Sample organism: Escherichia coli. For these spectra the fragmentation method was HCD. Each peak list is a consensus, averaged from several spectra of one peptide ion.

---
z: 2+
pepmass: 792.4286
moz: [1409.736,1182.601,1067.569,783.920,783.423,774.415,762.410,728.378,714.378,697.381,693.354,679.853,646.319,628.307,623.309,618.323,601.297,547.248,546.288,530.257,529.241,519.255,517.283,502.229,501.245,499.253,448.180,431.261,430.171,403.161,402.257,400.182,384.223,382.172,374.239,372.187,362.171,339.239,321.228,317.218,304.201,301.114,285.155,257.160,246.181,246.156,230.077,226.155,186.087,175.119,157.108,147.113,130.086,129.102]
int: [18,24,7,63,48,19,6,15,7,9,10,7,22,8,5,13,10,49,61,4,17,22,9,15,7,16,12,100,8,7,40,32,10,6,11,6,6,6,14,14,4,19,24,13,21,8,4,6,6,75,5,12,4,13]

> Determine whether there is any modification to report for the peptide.
The answer is no.

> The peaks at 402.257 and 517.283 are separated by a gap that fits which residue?
The interval measures 115.026 and matches aspartate (D), residue mass 115.027.

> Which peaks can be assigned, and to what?
157.11: y1-H2O; 175.12: y1; 226.16: b2; 321.23: b3-H2O; 339.24: b3; 402.26: y3; 499.25: internal QEQL; 517.28: y4; 623.31: y10(2+); 679.85: y11(2+); 697.38: b6; 728.38: y12(2+); 783.42: precursor-H2O(2+); 783.92: precursor-NH3(2+); 1067.57: b9; 1182.60: b10; 1409.74: b12

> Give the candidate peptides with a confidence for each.
KPLTQEQLEDARR
Probability: 0.99

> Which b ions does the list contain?
b2, b3, b6, b9, b10 and b12.

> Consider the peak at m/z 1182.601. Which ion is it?
m/z 1182.601 is due to b10, that is, the first 10 residues (KPLTQEQLED), charge 1+.

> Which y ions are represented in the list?
y1, y3, y4, y10, y11 and y12.